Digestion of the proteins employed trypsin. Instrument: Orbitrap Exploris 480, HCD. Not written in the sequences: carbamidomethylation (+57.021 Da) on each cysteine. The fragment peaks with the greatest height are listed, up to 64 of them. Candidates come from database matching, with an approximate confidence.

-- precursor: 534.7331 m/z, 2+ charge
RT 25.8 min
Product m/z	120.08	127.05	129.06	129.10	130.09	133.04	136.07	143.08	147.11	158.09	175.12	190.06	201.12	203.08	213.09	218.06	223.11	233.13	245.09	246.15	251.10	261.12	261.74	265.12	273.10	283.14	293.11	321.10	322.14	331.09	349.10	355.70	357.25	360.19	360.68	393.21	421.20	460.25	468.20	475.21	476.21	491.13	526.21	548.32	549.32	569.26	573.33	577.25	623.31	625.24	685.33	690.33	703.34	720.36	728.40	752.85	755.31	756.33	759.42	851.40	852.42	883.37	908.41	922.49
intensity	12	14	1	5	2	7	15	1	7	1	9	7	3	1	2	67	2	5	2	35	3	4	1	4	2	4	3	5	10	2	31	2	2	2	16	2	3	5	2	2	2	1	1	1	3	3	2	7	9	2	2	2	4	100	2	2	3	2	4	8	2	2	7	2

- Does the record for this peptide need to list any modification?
  No reportable modification.

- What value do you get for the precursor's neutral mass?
  The m/z less the proton mass (1.00728), all multiplied by 2, is 1067.452 Da.

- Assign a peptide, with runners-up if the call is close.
  CGMPYVDAR, 0.99

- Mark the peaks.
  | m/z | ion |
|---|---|
| 175.12 | y1 |
| 246.15 | y2 |
| 460.25 | y4 |
| 623.31 | y5 |
| 720.36 | y6 |
| 360.68 | y6++ |
| 851.40 | y7 |
| 218.06 | b2 |
| 349.10 | b3 |
| 158.09 | y1-NH3 |
| 703.34 | y6-NH3 |
| 331.09 | b3-H2O |
| 133.04 | a1 |
| 190.06 | a2 |
| 321.10 | a3 |
| 526.21 | prec-NH3++ |
| 233.13 | int. PY-CO |
| 261.12 | int. PY |
| 360.19 | int. PYV |
| 475.21 | int. PYVD |
| 136.07 | imm. Y |

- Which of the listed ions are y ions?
  y1, y2, y4, y5, y6 and y7.

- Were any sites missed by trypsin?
  The peptide contains none.